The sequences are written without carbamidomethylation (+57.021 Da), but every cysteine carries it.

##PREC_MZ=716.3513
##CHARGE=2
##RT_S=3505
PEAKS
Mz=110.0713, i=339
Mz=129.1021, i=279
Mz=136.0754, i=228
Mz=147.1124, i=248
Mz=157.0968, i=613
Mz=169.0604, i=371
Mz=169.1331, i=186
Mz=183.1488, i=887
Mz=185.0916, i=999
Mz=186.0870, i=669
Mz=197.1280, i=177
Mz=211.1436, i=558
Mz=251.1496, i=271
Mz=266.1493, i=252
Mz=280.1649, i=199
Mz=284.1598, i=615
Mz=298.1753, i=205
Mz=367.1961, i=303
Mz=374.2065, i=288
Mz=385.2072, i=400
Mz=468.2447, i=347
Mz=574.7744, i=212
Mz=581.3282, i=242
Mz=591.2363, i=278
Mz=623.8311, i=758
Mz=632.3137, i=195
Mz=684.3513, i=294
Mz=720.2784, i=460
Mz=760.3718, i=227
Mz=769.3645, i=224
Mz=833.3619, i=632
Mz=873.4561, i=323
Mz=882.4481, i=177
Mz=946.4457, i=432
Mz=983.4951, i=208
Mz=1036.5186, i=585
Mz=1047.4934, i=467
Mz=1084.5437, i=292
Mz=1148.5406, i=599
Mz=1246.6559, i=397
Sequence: SPVTTLLECM[Oxidation]HK [0.99]
Mods: oxidation on M10
Mass error: -1.2 ppm
Bonds covered: 8 of 11
Protein match: Double-stranded RNA-specific adenosine deaminase (ADAR, P55265)
Location: 614-625
Species: Homo sapiens
Neutral mass: 1430.688 Da
Residues the ladder does not order: S1-P2, C9-H11
Peak annotations: 110.07 imm. H | 129.10 y1-H2O | 147.11 y1 | 157.10 a2 | 169.13 internal PV-CO | 185.09 b2 | 197.13 internal PV | 266.15 b3-H2O | 280.16 internal PVT-H2O | 284.16 b3 | 298.18 internal PVT | 367.20 b4-H2O | 385.21 b4 | 468.24 b5-H2O | 574.77 y9++ | 581.33 b6-H2O | 591.24 y4 | 684.35 precursor-CH4SO++ | 720.28 y5 | 769.36 y6-CH4SO | 833.36 y6 | 882.45 y7-CH4SO | 946.45 y7 | 983.50 y8-CH4SO | 1047.49 y8 | 1084.54 y9-CH4SO

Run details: Sample species: Homo sapiens. Recorded for this sample: method: strong cation exchange fractionation; extract: strong cation exchange peptide fraction; fraction: SCX fraction X. The enzyme used for digestion was trypsin. Fragmented by HCD.